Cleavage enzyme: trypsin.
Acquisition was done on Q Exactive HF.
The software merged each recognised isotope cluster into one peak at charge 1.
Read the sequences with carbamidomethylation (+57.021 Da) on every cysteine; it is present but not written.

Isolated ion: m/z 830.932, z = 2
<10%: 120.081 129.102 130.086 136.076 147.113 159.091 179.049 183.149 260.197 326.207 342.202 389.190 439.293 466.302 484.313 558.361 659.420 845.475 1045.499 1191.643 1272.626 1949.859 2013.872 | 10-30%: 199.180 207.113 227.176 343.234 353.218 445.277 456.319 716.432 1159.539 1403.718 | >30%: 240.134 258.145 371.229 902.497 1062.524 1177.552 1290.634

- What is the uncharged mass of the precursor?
  Evaluating 2 × (m/z − 1.00728) gives 1659.849 Da.

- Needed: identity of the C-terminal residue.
  Lysine (K).

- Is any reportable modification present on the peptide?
  The answer is no.

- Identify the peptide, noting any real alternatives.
  GSLLLDCGEGTLGQLK
Est. probability: 0.90
Other candidates: GSILLDCGEGTLGQLK [0.10]

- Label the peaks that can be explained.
  y1-H2O = 129.102, y1-NH3 = 130.086, y1 = 147.113, internal LL-CO = 199.180, internal LL = 227.176, b3-H2O = 240.134, b3 = 258.145, y2 = 260.197, internal LLD = 342.202, a4 = 343.234, b4-H2O = 353.218, b4 = 371.229, y4 = 445.277, a5 = 456.319, b5-H2O = 466.302, b5 = 484.313, y5 = 558.361, y7 = 716.432, y8 = 845.475, y9 = 902.497, y10-NH3 = 1045.499, y10 = 1062.524, y11-H2O = 1159.539, y11 = 1177.552, y12-H2O = 1272.626, y12 = 1290.634, y13 = 1403.718

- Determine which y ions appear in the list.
  y1, y2, y4, y5, y7, y8, y9, y10, y11, y12 and y13.

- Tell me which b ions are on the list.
  b3, b4 and b5.

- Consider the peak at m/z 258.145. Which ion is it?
  m/z 258.145 is identified as b3, representing the first 3 residues (GSL), charge 1+.